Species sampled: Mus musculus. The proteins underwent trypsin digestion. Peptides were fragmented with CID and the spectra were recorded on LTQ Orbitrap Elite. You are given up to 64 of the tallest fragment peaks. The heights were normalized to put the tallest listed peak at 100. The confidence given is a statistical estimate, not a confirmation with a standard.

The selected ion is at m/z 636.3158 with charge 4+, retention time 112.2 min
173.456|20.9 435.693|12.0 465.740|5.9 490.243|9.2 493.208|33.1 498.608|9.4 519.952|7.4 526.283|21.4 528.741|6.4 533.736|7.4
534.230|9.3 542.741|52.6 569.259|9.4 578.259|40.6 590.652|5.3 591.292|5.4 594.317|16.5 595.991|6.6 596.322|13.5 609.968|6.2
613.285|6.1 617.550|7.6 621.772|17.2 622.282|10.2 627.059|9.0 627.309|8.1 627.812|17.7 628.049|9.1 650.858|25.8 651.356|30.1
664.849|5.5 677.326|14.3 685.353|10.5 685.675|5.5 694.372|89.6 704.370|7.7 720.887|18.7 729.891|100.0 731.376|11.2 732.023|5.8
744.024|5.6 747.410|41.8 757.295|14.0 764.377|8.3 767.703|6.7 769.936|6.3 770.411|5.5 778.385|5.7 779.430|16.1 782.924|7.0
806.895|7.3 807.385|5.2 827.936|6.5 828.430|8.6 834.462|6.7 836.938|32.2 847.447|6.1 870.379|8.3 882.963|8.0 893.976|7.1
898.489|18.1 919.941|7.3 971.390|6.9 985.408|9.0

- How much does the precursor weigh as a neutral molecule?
  2541.234 Da, calculated as (m/z − 1.00728) × 4.

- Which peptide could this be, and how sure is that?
  MGHSNTEIDVASLRTPELTWER (0.99)

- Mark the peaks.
  y12²⁺ = 729.891, y11²⁺ = 694.372, b10²⁺ = 542.741, b11²⁺ = 578.259, b9²⁺ = 493.208, y14²⁺ = 836.938, y10²⁺ isotope = 651.356, y10²⁺ = 650.858, y12-H2O²⁺ = 720.887, b12²⁺ = 621.772, y9²⁺ = 594.317, y13²⁺ = 779.430, b7 = 757.295, y15³⁺ isotope = 596.322, b8²⁺ = 435.693, b11-H2O²⁺ = 569.259, b10-NH3²⁺ = 534.230, y3 = 490.243, b9 = 985.408, y14-NH3²⁺ = 828.430, b8 = 870.379, y5 = 704.370, b10-H2O²⁺ = 533.736, y13³⁺ = 519.952, b17²⁺ = 919.941, b15²⁺ = 806.895, y15³⁺ = 595.991, y14-H2O²⁺ = 827.936, y7²⁺ = 465.740, y13-H2O²⁺ = 770.411, y4 = 591.292

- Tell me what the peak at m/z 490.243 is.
  You are looking at y3 at m/z 490.243, which corresponds to the last 3 residues (WER), charge 1+.

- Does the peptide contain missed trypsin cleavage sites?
  Missed after R14; count 1.

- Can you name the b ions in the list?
  b7, b8, b9, b10, b11, b12, b15 and b17.

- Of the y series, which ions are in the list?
  y3, y4, y5, y7, y9, y10, y11, y12, y13, y14 and y15.